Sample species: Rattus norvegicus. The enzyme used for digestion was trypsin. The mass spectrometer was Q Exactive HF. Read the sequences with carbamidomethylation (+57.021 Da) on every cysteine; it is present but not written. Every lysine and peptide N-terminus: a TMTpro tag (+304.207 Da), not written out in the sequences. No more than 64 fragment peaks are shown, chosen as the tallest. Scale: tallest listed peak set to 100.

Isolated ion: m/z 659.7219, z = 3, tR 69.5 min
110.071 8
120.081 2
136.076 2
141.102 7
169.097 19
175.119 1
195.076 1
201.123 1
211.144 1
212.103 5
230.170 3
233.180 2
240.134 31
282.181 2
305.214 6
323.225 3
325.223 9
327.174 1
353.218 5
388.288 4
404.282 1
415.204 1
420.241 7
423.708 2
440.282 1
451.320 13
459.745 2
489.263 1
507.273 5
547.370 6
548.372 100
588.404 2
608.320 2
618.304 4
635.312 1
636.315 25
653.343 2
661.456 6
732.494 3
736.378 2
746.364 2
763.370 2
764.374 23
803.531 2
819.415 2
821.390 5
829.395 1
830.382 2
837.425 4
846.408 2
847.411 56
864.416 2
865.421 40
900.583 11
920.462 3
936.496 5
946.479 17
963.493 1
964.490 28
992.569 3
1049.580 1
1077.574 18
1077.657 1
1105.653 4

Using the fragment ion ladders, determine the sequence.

Since the precursor at m/z 659.7219 has charge 3+, its neutral mass is 1976.144 Da.

We read the y series from the C-terminus, starting from water plus a proton (19.018):
y1 451.320: +432.302 = K(+304.21)
y2 548.372: +97.052 = P
y3 661.456: +113.084 = L/I
y4 732.494: +71.038 = A
y5 803.531: +71.037 = A
y6 900.583: +97.052 = P
Gap from the last y ion to MH+: 1076.57 = a gap (residues unknown)

For the b series, read from the N-terminus and start from a proton (1.007):
b1 420.241: +419.234 = D with the terminal +304.21
b2 507.273: +87.032 = S
b3 636.315: +129.042 = E
b4 764.374: +128.059 = Q
b5 865.421: +101.047 = T
b6 964.490: +99.069 = V
b7 1077.574: +113.084 = L/I

DSEQTVIPAAIPK, calculated mass 1976.144 Da, is the peptide that was matched. The mass differences alone cannot distinguish L from I.

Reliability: 99%
What each peak is:
141.102  int PA-28
169.097  int PA
201.123  int TV
211.144  int IP
240.134  int PAA
282.181  int IPA
305.214  tag ion
353.218  int IPAA
420.241  b1
451.320  y1
489.263  b2-18
507.273  b2
548.372  y2
608.320  a3
618.304  b3-18
636.315  b3
661.456  y3
732.494  y4
736.378  a4
746.364  b4-18
764.374  b4
803.531  y5
837.425  a5
847.411  b5-18
865.421  b5
900.583  y6
936.496  a6
946.479  b6-18
964.490  b6
1049.580  a7
1077.574  b7